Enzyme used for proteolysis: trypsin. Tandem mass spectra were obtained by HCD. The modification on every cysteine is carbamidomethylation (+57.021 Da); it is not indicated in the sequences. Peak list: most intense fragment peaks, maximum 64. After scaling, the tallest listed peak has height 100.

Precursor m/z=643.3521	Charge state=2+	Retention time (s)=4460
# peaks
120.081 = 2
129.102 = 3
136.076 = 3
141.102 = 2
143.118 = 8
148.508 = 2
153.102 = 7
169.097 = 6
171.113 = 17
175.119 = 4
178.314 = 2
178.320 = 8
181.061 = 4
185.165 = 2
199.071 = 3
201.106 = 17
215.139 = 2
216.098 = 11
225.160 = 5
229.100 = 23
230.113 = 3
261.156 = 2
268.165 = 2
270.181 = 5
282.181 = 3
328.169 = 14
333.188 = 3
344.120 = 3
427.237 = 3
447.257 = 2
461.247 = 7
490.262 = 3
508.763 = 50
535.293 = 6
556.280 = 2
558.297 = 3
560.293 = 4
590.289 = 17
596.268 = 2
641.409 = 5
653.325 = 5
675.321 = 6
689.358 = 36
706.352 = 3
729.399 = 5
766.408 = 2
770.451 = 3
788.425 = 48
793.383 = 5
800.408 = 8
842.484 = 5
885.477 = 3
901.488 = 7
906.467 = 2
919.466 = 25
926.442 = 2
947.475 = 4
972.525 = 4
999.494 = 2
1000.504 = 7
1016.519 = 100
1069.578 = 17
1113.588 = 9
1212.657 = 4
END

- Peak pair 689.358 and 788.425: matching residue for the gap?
  That is a gap of 99.067, so it matches valine (V) (residue mass 99.068).

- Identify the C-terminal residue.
  R = arginine.

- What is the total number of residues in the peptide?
  Peptide length = 12 residues.

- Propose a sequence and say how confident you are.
  GLVPMVVEQSAR
Chance of being right: 0.99

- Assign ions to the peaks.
  a2 = 143.118, b2-H2O = 153.102, b2 = 171.113, y1 = 175.119, int PM-CO = 201.106, int QS = 216.098, int PM = 229.100, b3 = 270.181, int VPM = 328.169, y3 = 333.188, int VPMV = 427.237, y4 = 461.247, y9²⁺ = 508.763, int PMVVE = 556.280, y10²⁺ = 558.297, y5 = 590.289, y6 = 689.358, y7 = 788.425, y8 = 919.466, y9-NH3 = 999.494, y9 = 1016.519

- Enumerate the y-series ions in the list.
  y1, y3, y4, y5, y6, y7, y8, y9 and y10.

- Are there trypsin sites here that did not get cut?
  None.

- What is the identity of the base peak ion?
  It is y9 at m/z 1016.519: the last 9 residues (PMVVEQSAR), charge 1+.